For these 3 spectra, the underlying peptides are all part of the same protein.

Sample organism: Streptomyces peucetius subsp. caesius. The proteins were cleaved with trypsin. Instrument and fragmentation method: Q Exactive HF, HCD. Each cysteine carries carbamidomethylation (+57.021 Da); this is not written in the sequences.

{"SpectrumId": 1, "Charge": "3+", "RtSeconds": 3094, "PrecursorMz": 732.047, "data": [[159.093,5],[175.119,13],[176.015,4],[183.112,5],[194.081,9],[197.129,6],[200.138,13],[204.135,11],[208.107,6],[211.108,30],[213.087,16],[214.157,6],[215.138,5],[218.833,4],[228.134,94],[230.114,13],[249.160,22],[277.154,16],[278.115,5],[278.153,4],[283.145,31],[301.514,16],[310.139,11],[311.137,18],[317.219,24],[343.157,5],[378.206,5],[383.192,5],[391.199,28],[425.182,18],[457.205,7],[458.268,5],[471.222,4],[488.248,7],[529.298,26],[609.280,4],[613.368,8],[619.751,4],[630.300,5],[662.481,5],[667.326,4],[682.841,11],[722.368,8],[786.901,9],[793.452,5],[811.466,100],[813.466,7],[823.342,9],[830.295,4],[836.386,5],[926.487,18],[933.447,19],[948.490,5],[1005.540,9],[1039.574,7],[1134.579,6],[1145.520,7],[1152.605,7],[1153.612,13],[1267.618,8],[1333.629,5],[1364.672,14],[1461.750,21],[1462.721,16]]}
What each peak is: y2 +GK at 204.135, y3 +L at 317.219, y5 +PD at 529.298, y10 at 1005.540, y11 +F at 1152.605, y12 +D at 1267.618, y13 +P at 1364.672, y13 2+ at 682.841, y14 +P at 1461.750, b2 +VQ at 228.134, b3 +Y at 391.199, y14-H2O 2+ at 722.368, b2-NH3 at 211.108, a2 at 200.138, int PPD at 310.139, int YLT at 378.206, int PDLG at 383.192, int PPDF at 457.205
Rank 1: VQYLTQPPDFGGFSKPDLGK
Est. probability: 99%
Runners-up: none close

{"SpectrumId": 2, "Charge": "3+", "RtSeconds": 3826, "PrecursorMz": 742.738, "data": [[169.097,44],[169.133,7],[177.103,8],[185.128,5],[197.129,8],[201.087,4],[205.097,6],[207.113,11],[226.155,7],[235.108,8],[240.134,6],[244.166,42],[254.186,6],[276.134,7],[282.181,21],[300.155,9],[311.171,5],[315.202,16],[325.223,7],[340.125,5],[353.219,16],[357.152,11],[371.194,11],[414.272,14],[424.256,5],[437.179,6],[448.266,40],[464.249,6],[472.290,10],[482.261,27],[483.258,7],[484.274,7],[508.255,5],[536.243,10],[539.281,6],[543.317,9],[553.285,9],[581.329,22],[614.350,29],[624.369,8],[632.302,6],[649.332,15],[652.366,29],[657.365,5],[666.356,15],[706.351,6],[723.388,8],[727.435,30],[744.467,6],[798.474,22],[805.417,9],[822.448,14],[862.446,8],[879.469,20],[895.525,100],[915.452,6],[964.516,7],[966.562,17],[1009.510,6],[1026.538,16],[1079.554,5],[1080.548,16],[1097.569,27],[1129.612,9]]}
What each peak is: y2 +PK at 244.166, y3 +A at 315.202, y4 +V at 414.272, y5 +E at 543.317, y6 +A at 614.350, y7 +I at 727.435, y8 +A at 798.474, y9 +P at 895.525, y9 2+ at 448.266, y10 +A at 966.562, b4 at 357.152, b7 +PVI at 666.356, b9 +GV at 822.448, b10 +G at 879.469, b11 +F at 1026.538, b12 +A at 1097.569, y2-H2O at 226.155, b4-NH3 at 340.125, b5-NH3 at 437.179, b6-NH3 at 536.243, b7-NH3 at 649.332, b8-NH3 at 706.351, b9-NH3 at 805.417, b10-NH3 at 862.446, b11-NH3 at 1009.510, b12-H2O at 1079.554, b12-NH3 at 1080.548, int AP at 169.097, int PV-CO at 169.133, int GF-CO at 177.103, int AI at 185.128, int PV at 197.129, int AE at 201.087, int GF at 205.097, int AY-CO at 207.113, int AY at 235.108, int APA at 240.134, int GFA at 276.134, int PAI at 282.181, int AEV at 300.155, int NPV at 311.171, int APAI at 353.219, int AEVA at 371.194, int NPVI at 424.256, int PAIAE at 482.261, int PAIAEV at 581.329
Rank 1: AGNNPVIGVGFAYAPAIAEVAPK
Est. probability: 99%
Runners-up: none close

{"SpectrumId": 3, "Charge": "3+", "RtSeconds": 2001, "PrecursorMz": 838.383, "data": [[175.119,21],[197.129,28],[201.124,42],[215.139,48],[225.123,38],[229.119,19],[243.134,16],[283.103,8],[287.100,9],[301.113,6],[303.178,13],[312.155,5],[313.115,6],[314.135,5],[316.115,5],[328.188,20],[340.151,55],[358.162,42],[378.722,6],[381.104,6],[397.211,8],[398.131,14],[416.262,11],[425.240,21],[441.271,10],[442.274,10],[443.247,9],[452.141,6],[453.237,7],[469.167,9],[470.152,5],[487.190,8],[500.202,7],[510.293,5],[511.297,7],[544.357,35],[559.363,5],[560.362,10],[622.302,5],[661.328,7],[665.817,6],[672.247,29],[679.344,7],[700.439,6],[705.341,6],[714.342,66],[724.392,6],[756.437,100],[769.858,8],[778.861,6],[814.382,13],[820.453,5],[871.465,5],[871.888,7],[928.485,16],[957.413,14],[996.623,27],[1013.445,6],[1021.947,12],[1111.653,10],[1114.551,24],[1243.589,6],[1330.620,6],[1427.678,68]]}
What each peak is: y1 +R at 175.119, y2 +Q at 303.178, y3 +I at 416.262, y4 +K at 544.357, y6 +PD at 756.437, y6 2+ at 378.722, y7 +D at 871.465, y8 +G at 928.485, y10 +GE at 1114.551, y11 +E at 1243.589, y11 2+ at 622.302, y12 +S at 1330.620, y12 2+ at 665.817, y13 +P at 1427.678, y13 2+ at 714.342, y14 2+ +E at 778.861, y15 2+ +A at 814.382, y16 2+ +D at 871.888, y19 2+ +EGN at 1021.947, b2 +EL at 243.134, b3 +D at 358.162, b9 at 957.413, y13-H2O 2+ at 705.341, y14-H2O 2+ at 769.858, y19-NH3 2+ at 1013.445, b2-H2O at 225.123, b3-H2O at 340.151, b4-H2O at 453.237, a2 at 215.139, int LD-CO at 201.124, int LD at 229.119, int EGN-H2O at 283.103, int GND at 287.100, int EGN at 301.113, int EPS at 314.135, int DAE at 316.115, int PSEGE at 500.202
Rank 1: ELDIEGNDAEPSEGEGDPDKIQR
Est. probability: 99%
Runners-up: none close

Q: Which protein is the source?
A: BMP family ABC transporter substrate-binding protein (OGH68_22815, A0ABY6IAH3).

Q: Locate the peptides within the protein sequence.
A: ELDIEGNDAEPSEGEGDPDKIQR (70-92), AGNNPVIGVGFAYAPAIAEVAPK (99-121), VQYLTQPPDFGGFSKPDLGK (200-219).

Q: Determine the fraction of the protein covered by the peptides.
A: 66 of 350 amino acid residues (19%).